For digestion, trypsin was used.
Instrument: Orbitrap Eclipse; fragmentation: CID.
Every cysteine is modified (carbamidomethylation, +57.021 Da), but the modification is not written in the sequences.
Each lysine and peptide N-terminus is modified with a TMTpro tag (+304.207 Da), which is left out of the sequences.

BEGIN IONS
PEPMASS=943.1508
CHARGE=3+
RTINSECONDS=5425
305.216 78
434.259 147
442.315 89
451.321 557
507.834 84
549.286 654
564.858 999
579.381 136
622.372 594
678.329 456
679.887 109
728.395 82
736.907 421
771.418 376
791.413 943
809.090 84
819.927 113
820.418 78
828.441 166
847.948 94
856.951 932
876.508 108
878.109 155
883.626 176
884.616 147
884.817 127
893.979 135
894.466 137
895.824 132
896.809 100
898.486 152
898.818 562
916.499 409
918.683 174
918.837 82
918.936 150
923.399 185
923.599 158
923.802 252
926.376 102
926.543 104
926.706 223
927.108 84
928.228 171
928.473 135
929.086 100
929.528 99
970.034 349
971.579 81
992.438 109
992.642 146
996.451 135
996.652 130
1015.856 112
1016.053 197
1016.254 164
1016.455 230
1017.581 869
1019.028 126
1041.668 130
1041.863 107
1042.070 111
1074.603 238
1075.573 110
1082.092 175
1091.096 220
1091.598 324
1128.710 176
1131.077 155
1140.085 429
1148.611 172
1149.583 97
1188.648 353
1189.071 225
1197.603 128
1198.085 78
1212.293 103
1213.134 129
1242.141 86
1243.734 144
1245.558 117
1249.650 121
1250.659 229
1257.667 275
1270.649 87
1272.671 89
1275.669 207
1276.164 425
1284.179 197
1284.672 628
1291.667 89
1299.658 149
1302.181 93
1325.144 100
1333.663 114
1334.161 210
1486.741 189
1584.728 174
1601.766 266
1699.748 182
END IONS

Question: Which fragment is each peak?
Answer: 451.321 = y(1); 883.626 = y(2); 442.315 = y(2)(2+); 507.834 = y(3)(2+); 1128.710 = y(4); 564.858 = y(4)(2+); 1243.734 = y(5); 622.372 = y(5)(2+); 679.887 = y(6)(2+); 736.907 = y(7)(2+); 1019.028 = y(12)(2+); 1075.573 = y(13)(2+); 1140.085 = y(14)(2+); 1197.603 = y(15)(2+); 434.259 = b(1); 549.286 = b(2); 678.329 = b(3); 791.413 = b(4); 1017.581 = b(6); 1074.603 = b(7); 1188.648 = b(8); 1584.728 = b(11); 1699.748 = b(12); 1189.071 = b(15)(2+); 996.652 = y(3)-H2O; 728.395 = y(7)-NH3(2+); 771.418 = y(8)-H3PO4(2+); 828.441 = y(9)-H3PO4(2+); 856.951 = y(10)-H3PO4(2+); 970.034 = y(12)-H3PO4(2+); 1091.096 = y(14)-H3PO4(2+); 1131.077 = y(14)-H2O(2+); 1148.611 = y(15)-H3PO4(2+); 1257.667 = b(9)-H3PO4; 1486.741 = b(11)-H3PO4; 1601.766 = b(12)-H3PO4; 305.216 = cleaved tag; 1091.598 = y(14)-H3PO4(2+) iso1

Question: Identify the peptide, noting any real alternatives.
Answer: EDEILLGNS[+79.9663]NDDNMKK - 0.99

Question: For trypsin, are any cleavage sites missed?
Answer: 1 altogether: after K15.

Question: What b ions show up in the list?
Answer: b1, b2, b3, b4, b6, b7, b8, b11, b12 and b15.

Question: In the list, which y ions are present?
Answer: y1, y2, y3, y4, y5, y6, y7, y12, y13, y14 and y15.

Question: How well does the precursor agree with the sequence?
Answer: From the calculated m/z, 943.1504, an error of +0.5 ppm follows.